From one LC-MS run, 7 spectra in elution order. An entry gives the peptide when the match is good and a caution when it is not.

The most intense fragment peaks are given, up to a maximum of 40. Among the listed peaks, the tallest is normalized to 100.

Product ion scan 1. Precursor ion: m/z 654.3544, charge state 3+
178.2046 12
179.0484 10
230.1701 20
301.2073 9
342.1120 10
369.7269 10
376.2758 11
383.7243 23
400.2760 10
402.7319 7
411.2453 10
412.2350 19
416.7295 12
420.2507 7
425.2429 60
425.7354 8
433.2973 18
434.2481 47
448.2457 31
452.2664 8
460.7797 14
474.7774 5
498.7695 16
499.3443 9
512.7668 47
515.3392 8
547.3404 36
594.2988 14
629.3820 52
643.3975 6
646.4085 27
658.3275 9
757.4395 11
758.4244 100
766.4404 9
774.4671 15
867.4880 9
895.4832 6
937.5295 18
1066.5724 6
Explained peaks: 376.2758 (y_1); 433.2973 (y_2); 547.3404 (y_3); 646.4085 (y_4); 774.4671 (y_5); 937.5295 (y_6); 1066.5724 (y_7); 301.2073 (b_1); 400.2760 (b_2); 499.3443 (b_3); 643.3975 (b_5); 758.4244 (b_6); 895.4832 (b_7); 448.2457 (b_7^2+); 512.7668 (b_8^2+); 594.2988 (b_9^2+); 658.3275 (b_10^2+); 629.3820 (y_4-NH3); 757.4395 (y_5-NH3); 867.4880 (a_7); 230.1701 (cleaved tag)
Best match: (tmt)-AVVGSDHEYQVNGK(tmt) - near certain
Taxon: Mus musculus

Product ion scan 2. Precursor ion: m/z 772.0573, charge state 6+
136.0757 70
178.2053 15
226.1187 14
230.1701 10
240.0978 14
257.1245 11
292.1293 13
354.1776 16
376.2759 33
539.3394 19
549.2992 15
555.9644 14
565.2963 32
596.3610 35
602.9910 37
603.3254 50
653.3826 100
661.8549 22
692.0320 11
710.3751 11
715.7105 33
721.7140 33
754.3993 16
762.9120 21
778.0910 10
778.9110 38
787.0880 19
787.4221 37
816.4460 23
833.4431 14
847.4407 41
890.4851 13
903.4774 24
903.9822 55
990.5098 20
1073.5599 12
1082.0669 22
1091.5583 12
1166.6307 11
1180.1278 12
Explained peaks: 376.2759 (y_1); 539.3394 (y_2); 596.3610 (y_3); 653.3826 (y_4); 816.4460 (y_5); 903.4774 (y_6); 990.5098 (y_7); 1091.5583 (y_8); 549.2992 (b_7^2+); 661.8549 (b_9^2+); 710.3751 (b_10^2+); 778.9110 (b_11^2+); 847.4407 (b_12^2+); 565.2963 (b_12^3+); 903.9822 (b_13^2+); 602.9910 (b_13^3+); 1082.0669 (b_17^2+); 721.7140 (b_17^3+); 1180.1278 (b_19^2+); 787.0880 (b_19^3+); 226.1187 (internal QP); 257.1245 (internal QQ); 292.1293 (internal YQ); 354.1776 (internal QQP); 136.0757 (Imm-Y); 230.1701 (cleaved tag); 603.3254 (b_13^3+ 13C); 787.4221 (b_19^3+ 13C)
Best match: (tmt)-RPTEQQQPQPHHIPTSAPVYQQPQQQQM(ox)TSSYGGYK(tmt) with an M+2 precursor - likely / (tmt)-RPTEQQQPQPHHIPTSAPVYQQP(ox)QQQQMTSSYGGYK(tmt) with an M+2 precursor - long shot
Taxon: Mus musculus

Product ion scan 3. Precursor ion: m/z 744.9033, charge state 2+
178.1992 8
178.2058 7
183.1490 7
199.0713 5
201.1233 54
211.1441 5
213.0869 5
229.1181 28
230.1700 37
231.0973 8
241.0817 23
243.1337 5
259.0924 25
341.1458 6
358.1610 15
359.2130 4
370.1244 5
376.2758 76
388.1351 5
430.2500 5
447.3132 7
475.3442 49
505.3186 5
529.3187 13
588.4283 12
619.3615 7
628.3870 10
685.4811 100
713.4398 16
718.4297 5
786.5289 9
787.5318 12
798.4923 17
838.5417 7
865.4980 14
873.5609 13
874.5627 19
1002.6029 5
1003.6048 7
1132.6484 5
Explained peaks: 376.2758 (y_1); 475.3442 (y_2); 588.4283 (y_3); 685.4811 (y_4); 786.5289 (y_5); 873.5609 (y_6); 1002.6029 (y_7); 229.1181 (b_2); 358.1610 (b_3); 201.1233 (a_2); 183.1490 (internal PI-CO); 211.1441 (internal PI); 231.0973 (internal EE-CO); 241.0817 (internal EE-H2O); 243.1337 (internal LE); 259.0924 (internal EE); 370.1244 (internal EEE-H2O); 388.1351 (internal EEE); 230.1700 (cleaved tag)
Best match: DLEEESTPIVK(tmt) - near certain

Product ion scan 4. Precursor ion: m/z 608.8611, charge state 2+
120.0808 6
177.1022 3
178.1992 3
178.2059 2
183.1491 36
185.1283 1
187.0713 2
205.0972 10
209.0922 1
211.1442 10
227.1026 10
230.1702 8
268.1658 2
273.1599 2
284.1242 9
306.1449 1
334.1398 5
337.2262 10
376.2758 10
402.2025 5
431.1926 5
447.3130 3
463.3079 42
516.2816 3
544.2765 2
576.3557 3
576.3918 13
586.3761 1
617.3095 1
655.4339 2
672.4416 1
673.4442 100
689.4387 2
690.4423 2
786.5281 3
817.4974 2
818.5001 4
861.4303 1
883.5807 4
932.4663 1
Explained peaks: 376.2758 (y_1); 463.3079 (y_2); 576.3918 (y_3); 673.4442 (y_4); 337.2262 (y_4^2+); 786.5281 (y_5); 883.5807 (y_6); 205.0972 (b_2); 334.1398 (b_3); 431.1926 (b_4); 544.2765 (b_5); 655.4339 (y_4-H2O); 177.1022 (a_2); 306.1449 (a_3); 516.2816 (a_5); 183.1491 (internal PI-CO); 187.0713 (internal GE); 209.0922 (internal EP-H2O); 211.1442 (internal PI); 227.1026 (internal EP); 284.1242 (internal GEP); 120.0808 (Imm-F); 230.1702 (cleaved tag)
Best match: FGEPIPISK(tmt) - near certain
Taxon: Mus musculus

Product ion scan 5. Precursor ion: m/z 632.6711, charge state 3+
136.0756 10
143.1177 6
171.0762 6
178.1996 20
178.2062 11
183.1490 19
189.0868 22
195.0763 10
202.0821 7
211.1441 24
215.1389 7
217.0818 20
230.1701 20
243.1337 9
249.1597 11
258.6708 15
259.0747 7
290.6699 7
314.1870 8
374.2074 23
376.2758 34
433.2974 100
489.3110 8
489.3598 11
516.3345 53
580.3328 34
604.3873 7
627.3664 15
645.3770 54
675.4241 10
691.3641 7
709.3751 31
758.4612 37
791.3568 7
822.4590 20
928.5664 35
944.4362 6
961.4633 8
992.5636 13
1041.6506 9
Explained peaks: 376.2758 (y_1); 433.2974 (y_2); 580.3328 (y_3); 290.6699 (y_3^2+); 709.3751 (y_4); 822.4590 (y_5); 992.5636 (y_7); 217.0818 (b_2); 791.3568 (b_7); 961.4633 (b_9); 516.3345 (y_3-CH4SO); 258.6708 (y_3-CH4SO^2+); 645.3770 (y_4-CH4SO); 691.3641 (y_4-H2O); 758.4612 (y_5-CH4SO); 928.5664 (y_7-CH4SO); 1041.6506 (y_8-CH4SO); 944.4362 (b_9-NH3); 189.0868 (a_2); 183.1490 (internal PL-CO); 202.0821 (internal NS); 211.1441 (internal PL); 215.1389 (internal LE-CO); 243.1337 (internal LE); 374.2074 (internal PLY); 136.0756 (Imm-Y); 230.1701 (cleaved tag)
Best match: SENSPLYIGILEM(ox)GK(tmt) - near certain
Taxon: Mus musculus

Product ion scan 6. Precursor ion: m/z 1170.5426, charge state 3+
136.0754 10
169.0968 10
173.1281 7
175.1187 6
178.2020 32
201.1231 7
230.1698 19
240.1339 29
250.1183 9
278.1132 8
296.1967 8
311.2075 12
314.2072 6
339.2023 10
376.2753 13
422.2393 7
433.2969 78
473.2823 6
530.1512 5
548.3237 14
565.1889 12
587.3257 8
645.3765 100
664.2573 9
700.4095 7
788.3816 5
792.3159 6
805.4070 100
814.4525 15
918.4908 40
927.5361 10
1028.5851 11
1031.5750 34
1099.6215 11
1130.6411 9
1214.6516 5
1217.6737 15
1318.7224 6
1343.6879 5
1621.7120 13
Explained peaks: 376.2753 (y_1); 433.2969 (y_2); 548.3237 (y_3); 645.3765 (y_4); 805.4070 (y_5); 918.4908 (y_6); 1031.5750 (y_7); 1130.6411 (y_8); 1217.6737 (y_9); 1318.7224 (y_10); 278.1132 (b_2); 565.1889 (b_5); 664.2573 (b_6); 792.3159 (b_7); 788.3816 (y_5-NH3); 250.1183 (a_2); 173.1281 (internal SL-CO); 201.1231 (internal SL); 136.0754 (Imm-Y); 230.1698 (cleaved tag)
Best match: NYDGDVQSDSVAQGYGSLGMM(ox)TSVLIC(cam)PDGK(tmt) - toss-up / NYDGDVQSDSVAQGYGSLGM(ox)MTSVLIC(cam)PDGK(tmt) - toss-up
Taxon: Mus musculus

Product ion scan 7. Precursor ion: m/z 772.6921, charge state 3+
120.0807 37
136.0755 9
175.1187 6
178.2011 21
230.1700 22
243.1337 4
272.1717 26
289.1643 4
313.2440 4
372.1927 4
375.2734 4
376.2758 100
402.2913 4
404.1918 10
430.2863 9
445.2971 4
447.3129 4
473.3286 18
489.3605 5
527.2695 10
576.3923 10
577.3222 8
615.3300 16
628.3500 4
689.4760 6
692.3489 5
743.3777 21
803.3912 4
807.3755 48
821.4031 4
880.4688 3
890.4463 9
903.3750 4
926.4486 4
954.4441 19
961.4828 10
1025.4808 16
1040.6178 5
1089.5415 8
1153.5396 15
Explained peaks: 376.2758 (y_1); 527.2695 (y_2); 903.3750 (y_5); 430.2863 (b_2); 577.3222 (b_3); 692.3489 (b_4); 807.3755 (b_5); 954.4441 (b_6); 1025.4808 (b_7); 1153.5396 (b_8); 628.3500 (b_4-CH4SO); 743.3777 (b_5-CH4SO); 890.4463 (b_6-CH4SO); 961.4828 (b_7-CH4SO); 1089.5415 (b_8-CH4SO); 402.2913 (a_2); 926.4486 (a_6); 120.0807 (Imm-F); 230.1700 (cleaved tag)
Best match: (tmt)-TVM(ox)DDFAQFLDTC(cam)C(triox)K(tmt) - very likely
Taxon: Mus musculus

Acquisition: Organism: Mus musculus. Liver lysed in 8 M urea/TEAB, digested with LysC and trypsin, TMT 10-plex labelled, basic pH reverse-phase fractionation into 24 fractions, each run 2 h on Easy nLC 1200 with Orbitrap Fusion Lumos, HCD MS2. The proteins had been digested by trypsin. Instrument = Orbitrap Fusion Lumos; fragmentation = HCD.